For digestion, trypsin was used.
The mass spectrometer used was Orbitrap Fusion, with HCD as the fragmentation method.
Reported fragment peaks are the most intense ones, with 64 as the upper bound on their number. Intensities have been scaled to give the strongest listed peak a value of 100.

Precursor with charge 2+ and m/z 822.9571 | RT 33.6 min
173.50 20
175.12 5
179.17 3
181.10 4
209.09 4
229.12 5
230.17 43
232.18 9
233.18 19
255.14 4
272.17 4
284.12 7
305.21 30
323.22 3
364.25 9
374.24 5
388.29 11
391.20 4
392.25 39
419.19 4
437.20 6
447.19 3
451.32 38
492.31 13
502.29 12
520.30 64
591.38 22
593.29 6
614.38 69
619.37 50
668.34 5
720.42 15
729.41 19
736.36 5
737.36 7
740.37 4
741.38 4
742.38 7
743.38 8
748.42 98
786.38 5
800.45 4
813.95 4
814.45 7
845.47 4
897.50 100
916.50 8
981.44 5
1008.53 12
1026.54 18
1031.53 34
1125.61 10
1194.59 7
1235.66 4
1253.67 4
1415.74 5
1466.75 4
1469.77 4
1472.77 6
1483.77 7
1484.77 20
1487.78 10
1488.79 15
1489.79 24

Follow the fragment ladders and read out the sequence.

The neutral mass is 1643.900 Da for the 2+ precursor at m/z 822.9571.

y series, reading in from the C-terminus, initial value water plus a proton (19.018):
y1 451.32: +432.30 = K(+304.21)
y2 614.38: +163.06 = Y
y3 729.41: +115.03 = D
y4 800.45: +71.04 = A
y5 897.50: +97.05 = P
y6 1026.54: +129.04 = E
y7 1125.61: +99.07 = V
y8 1253.67: +128.06 = Q
Gap from the last y ion to MH+: 391.24 = S with the terminal +304.21

With a proton (1.007) as the starting point, the b ladder from the N-terminus reads:
b1 392.25: +391.24 = S with the terminal +304.21
b2 520.30: +128.05 = Q
b3 619.37: +99.07 = V
b4 748.42: +129.05 = E
b5 845.47: +97.05 = P
b6 916.50: +71.03 = A
b7 1031.53: +115.03 = D
b8 1194.59: +163.06 = Y
Spacing between the final b ion and MH+ minus water: 432.31 = K(+304.21)

Matched to [TMTpro]-SQVEPADYK[TMTpro], 1643.902 Da calc.

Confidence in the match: near certain
Ion assignments: y1 451.32, y2 614.38, y3 729.41, y4 800.45, y5 897.50, y6 1026.54, y7 1125.61, y8 1253.67, b1 392.25, b2 520.30, b3 619.37, b4 748.42, b5 845.47, b6 916.50, b7 1031.53, b8 1194.59, y6-H2O 1008.53, y8-H2O 1235.66, b2-H2O 502.29, a1 364.25, a2 492.31, a3 591.38, a4 720.42, prec-H2O++ 813.95, prec-NH3++ 814.45, int VE 229.12, int PAD 284.12, int PADY 447.19, whole tag 305.21